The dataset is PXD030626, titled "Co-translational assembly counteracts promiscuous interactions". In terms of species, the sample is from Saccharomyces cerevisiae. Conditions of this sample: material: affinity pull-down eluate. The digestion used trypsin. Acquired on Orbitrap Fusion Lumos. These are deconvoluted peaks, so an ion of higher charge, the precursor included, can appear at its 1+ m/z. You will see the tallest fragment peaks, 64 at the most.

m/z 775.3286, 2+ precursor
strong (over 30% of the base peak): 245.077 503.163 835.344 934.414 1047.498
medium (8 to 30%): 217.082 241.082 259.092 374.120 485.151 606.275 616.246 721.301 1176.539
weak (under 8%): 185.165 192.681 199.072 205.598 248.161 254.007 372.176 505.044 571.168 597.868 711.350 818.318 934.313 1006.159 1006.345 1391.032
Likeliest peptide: DEEEIVNDNDETK (0.99)
Calculated monoisotopic mass: 1548.6427 Da; Explained intensity: 85%; Backbone bonds with an ion: 8 of 12; Protein's organism: Saccharomyces cerevisiae; Order taken from the database: D1-E2, N9-E11, T12-K13
Peak identities: {"y(2)": 248.161, "y(5)": 606.275, "y(6)": 721.301, "y(7)": 835.344, "y(8)": 934.414, "y(9)": 1047.498, "y(10)": 1176.539, "b(2)": 245.077, "b(3)": 374.120, "b(4)": 503.163, "b(5)": 616.246, "y(7)-NH3": 818.318, "b(4)-H2O": 485.151, "a(2)": 217.082, "int(EE-H2O)": 241.082, "int(EE)": 259.092, "int(EEI)": 372.176}